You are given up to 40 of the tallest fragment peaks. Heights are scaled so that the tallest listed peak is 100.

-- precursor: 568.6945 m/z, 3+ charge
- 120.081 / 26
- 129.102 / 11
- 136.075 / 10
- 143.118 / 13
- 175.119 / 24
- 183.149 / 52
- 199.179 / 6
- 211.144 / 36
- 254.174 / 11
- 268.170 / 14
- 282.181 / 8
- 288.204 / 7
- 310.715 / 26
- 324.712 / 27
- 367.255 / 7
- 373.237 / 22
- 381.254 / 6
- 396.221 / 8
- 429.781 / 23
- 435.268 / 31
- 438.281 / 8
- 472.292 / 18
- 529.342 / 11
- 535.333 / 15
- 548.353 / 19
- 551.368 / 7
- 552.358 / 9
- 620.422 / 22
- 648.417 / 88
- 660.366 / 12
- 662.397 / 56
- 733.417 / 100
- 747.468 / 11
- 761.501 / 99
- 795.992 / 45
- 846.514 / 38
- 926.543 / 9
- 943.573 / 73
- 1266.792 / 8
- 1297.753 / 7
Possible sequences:
#1 LPARPILPLANLFLR | almost certain, 99%
PTMs: none
Formula: C82H138N22O17
Theoretical neutral mass: 1703.0610 Da
Backbone bonds with an ion: 13 of 14
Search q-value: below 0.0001
Protein: Hydrolase (BATR1942_10110, A0ABM5LYV6)
Species: Bacillus atrophaeus
Observed mass: 1703.062 Da
Marked peaks:
175.119: y(1)+
288.204: y(2)+
435.268: y(3)+
548.353: y(4)+
662.397: y(5)+
846.514: y(7)+
943.573: y(8)+
472.292: y(8)++
1266.792: y(11)+
747.468: y(13)++
795.992: y(14)++
211.144: b(2)+
282.181: b(3)+
438.281: b(4)+
535.333: b(5)+
268.170: b(5)++
648.417: b(6)+
324.712: b(6)++
761.501: b(7)+
381.254: b(7)++
429.781: b(8)++
926.543: y(8)-NH3+
183.149: a(2)+
620.422: a(6)+
396.221: internal PLAN
120.081: imm F

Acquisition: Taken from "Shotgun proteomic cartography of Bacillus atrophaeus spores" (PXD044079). Sample: Bacillus atrophaeus ATCC 9372. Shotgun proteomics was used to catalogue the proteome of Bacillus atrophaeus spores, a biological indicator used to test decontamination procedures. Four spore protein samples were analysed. Conditions of this sample: strain: ATCC 9372; material: spores; extract: SDS-PAGE single band, trypsin digest. Digestion: trypsin. Instrument of acquisition: Q Exactive HF.